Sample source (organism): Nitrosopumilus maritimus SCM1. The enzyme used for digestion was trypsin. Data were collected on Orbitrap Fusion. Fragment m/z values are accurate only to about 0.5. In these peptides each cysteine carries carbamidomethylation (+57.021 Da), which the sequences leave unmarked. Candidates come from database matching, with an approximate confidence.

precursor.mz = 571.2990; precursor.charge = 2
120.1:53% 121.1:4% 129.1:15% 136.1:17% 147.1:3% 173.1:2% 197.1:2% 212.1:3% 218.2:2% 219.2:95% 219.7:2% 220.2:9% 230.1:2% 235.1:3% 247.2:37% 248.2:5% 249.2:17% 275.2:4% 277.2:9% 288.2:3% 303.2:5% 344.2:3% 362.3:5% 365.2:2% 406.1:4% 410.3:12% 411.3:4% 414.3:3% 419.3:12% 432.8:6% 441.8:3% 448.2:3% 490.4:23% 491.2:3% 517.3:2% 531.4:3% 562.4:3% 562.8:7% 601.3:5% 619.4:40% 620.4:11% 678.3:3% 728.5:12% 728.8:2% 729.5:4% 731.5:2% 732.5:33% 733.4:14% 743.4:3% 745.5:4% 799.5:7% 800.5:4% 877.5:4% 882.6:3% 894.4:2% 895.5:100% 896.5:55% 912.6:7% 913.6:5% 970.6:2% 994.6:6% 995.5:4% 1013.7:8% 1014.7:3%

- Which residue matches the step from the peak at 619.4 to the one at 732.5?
  Subtraction gives 113.1, which matches the residue mass of leucine or isoleucine (L/I) (113.1).

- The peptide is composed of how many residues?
  The peptide is 11 residues long.

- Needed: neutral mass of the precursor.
  It comes to 1140.583 Da, via (m/z − 1.00728) × 2.

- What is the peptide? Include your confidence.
  FVYLEAGSGAK
Confidence: very high, 99%
Other possibilities: none

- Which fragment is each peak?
  129.1 y1-18
136.1 immonium Y
147.1 y1
218.2 y2
219.2 a2
247.2 b2
275.2 y3
344.2 y4-18
362.3 y4
410.3 b3
411.3 b3 isotope
419.3 y5
490.4 y6
491.2 y6 isotope
562.4 precursor-18(2+)
601.3 y7-18
619.4 y7
620.4 y7 isotope
732.5 y8
733.4 y8 isotope
877.5 y9-18
895.5 y9
896.5 y9 isotope
994.6 y10
995.5 b10

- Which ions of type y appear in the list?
  y1, y2, y3, y4, y5, y6, y7, y8, y9 and y10.

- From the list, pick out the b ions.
  b2, b3 and b10.